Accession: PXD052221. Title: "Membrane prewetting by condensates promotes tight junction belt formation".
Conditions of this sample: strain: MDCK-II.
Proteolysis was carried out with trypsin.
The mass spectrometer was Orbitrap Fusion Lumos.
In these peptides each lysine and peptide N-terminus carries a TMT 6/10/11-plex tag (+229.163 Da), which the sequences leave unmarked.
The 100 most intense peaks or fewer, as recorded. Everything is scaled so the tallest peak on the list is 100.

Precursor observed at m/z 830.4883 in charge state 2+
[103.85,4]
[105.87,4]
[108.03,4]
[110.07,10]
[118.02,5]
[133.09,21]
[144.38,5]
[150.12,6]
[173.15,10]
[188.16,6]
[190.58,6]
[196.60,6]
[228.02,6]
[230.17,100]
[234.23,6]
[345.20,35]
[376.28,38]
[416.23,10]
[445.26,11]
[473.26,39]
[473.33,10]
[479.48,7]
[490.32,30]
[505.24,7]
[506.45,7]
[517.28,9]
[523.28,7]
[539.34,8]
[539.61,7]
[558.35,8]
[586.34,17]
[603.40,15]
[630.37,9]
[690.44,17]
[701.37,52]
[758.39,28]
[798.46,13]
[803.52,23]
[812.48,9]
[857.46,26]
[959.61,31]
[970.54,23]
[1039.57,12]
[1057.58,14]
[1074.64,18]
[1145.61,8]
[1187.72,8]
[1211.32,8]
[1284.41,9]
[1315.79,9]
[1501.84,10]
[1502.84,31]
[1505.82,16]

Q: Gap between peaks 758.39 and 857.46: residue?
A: Delta = 99.07; match: valine (V) (residue mass 99.07).

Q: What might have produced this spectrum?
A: DQIDGVLSINK
Probability: 99%

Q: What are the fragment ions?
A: cleaved tag at 230.17 | b1 at 345.20 | y1 at 376.28 | a2 at 445.26 | b2 at 473.26 | y2 at 490.32 | a3 at 558.35 | b3 at 586.34 | y3 at 603.40 | y4 at 690.44 | b4 at 701.37 | b5 at 758.39 | y5 at 803.52 | b6 at 857.46 | y7 at 959.61 | b7 at 970.54 | b8-H2O at 1039.57 | b8 at 1057.58 | y8 at 1074.64 | y9 at 1187.72 | y10 at 1315.79

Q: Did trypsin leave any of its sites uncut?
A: No missed cleavages.

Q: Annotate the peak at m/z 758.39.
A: The ion b5 gives the peak at m/z 758.39; it corresponds to the first 5 residues (DQIDG), charge 1+.